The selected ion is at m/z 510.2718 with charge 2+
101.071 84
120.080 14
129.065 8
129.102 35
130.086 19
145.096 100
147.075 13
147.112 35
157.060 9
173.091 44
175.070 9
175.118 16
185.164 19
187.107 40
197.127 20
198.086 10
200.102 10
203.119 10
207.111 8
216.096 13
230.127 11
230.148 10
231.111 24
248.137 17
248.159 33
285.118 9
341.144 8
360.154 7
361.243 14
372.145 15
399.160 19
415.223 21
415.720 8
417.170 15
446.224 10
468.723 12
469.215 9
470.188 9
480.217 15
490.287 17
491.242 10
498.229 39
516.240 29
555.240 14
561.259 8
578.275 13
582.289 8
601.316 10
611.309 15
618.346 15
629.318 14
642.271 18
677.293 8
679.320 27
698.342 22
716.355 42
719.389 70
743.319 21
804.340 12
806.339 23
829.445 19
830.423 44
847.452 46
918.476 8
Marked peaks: y1 at 147.112 | y2 at 248.159 | y3 at 361.243 | y4 at 490.287 | y5 at 618.346 | y6 at 719.389 | y7 at 847.452 | y8 at 918.476 | b2 at 173.091 | y1-H2O at 129.102 | y1-NH3 at 130.086 | y2-H2O at 230.148 | y5-NH3 at 601.316 | y7-H2O at 829.445 | y7-NH3 at 830.423 | y7-H2O^2+ at 415.223 | y7-NH3^2+ at 415.720 | b6-NH3 at 642.271 | a2 at 145.096 | Imm-Q at 101.071
Peptide: TAQTQELTK
Confidence: 99%
Mods: none | Formula: C42H74N12O17 | Protein match: tRNA-cytidine(32) 2-sulfurtransferase (ttcA, Q9KS29) | Position in protein: 2-10 | Protein's organism: Vibrio cholerae | Order not shown by the fragments: none

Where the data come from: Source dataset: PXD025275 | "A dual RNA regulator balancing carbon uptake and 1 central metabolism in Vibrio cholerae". The sample derives from Vibrio cholerae O1 biovar El Tor str. N16961. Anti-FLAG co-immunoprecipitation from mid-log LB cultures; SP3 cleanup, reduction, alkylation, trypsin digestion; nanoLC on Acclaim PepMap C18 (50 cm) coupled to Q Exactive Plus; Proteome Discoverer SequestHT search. Peptides were produced with trypsin as the protease. Acquired on Q Exactive Plus with HCD.